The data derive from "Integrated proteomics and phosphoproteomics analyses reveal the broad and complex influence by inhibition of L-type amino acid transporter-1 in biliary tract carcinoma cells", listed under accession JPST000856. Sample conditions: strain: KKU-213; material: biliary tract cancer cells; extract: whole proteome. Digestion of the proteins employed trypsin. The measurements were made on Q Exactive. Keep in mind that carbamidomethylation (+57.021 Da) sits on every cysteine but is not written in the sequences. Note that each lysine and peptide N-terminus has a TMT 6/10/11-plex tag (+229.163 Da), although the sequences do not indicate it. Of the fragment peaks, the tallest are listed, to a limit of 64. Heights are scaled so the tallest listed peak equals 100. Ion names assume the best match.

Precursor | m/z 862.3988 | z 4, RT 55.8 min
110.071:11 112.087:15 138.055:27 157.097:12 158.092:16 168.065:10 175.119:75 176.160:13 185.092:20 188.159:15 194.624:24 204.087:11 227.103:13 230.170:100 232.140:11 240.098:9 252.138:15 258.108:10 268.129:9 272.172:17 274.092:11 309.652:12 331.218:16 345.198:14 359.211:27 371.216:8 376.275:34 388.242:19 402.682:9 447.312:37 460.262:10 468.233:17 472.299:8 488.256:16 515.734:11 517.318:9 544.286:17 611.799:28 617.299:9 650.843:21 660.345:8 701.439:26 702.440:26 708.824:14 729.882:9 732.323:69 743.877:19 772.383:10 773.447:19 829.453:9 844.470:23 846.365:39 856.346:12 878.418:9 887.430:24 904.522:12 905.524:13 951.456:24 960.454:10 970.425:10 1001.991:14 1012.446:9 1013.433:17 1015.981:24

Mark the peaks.
m/z 175.119: y1
m/z 331.218: y2
m/z 388.242: y3
m/z 194.624: y3++
m/z 252.138: y4++
m/z 309.652: y5++
m/z 402.682: y7++
m/z 515.734: y9++
m/z 708.824: y13++
m/z 359.211: b1
m/z 488.256: b2
m/z 617.299: b3
m/z 732.323: b4
m/z 846.365: b5
m/z 650.843: b7++
m/z 743.877: b9++
m/z 772.383: b10++
m/z 887.430: b12++
m/z 951.456: b13++
m/z 1015.981: b14++
m/z 158.092: y1-NH3
m/z 371.216: y3-NH3
m/z 1012.446: y9-H2O
m/z 1013.433: y9-NH3
m/z 878.418: b12-H2O++
m/z 460.262: a2
m/z 157.097: internal PS-CO
m/z 185.092: internal PS
m/z 227.103: internal EP
m/z 240.098: internal EQ-H2O
m/z 258.108: internal EQ
m/z 112.087: immonium R-NH3
m/z 230.170: whole tag

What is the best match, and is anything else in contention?
EEEDNPKGEGTEQEPSTTPEADDDGRR (0.99)

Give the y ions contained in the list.
y1, y2, y3, y4, y5, y7, y9 and y13.

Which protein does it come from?
Cleavage and polyadenylation specificity factor subunit 1 (CPSF1, Q10570), residues 545 to 571.

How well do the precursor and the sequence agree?
Expected m/z 862.4013; deviation -2.8 ppm.

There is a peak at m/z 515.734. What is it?
Peak m/z 515.734 -> y9++: the last 9 residues (PEADDDGRR), charge 2+.